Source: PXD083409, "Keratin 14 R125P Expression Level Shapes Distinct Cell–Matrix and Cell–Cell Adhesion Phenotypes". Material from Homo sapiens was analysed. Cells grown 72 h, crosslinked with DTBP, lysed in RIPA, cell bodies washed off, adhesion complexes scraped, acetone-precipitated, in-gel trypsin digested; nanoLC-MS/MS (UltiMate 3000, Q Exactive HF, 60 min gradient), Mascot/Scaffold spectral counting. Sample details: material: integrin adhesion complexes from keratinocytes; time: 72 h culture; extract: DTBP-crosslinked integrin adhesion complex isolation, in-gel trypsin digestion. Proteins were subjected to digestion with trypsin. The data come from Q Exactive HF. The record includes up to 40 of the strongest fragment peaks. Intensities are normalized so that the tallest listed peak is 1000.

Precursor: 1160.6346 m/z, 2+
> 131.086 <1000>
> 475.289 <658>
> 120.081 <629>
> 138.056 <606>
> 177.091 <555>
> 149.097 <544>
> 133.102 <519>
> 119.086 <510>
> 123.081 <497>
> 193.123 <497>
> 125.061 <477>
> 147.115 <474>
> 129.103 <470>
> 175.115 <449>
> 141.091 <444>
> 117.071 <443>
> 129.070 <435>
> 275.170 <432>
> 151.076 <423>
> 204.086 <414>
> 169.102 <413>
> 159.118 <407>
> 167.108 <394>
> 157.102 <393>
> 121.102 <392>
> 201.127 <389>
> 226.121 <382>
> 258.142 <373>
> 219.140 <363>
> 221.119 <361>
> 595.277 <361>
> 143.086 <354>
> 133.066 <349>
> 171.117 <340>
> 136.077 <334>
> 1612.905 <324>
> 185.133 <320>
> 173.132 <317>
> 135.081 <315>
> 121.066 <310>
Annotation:
129.103	y1-H2O
147.115	y1
258.142	y2-NH3
275.170	y2
475.289	y4
595.277	b6
1612.905	y14
Interpretation: (pyro)-QEVSPALNNLQQTLNIVTVQK (prob. 90%)
Elemental formula: C101H170N28O34
Theoretical neutral mass: 2319.2434 Da
Explained intensity: 18%
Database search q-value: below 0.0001
Protein's organism: Homo sapiens
Order taken from the database: Q1-A6, N8-V17, T18-V19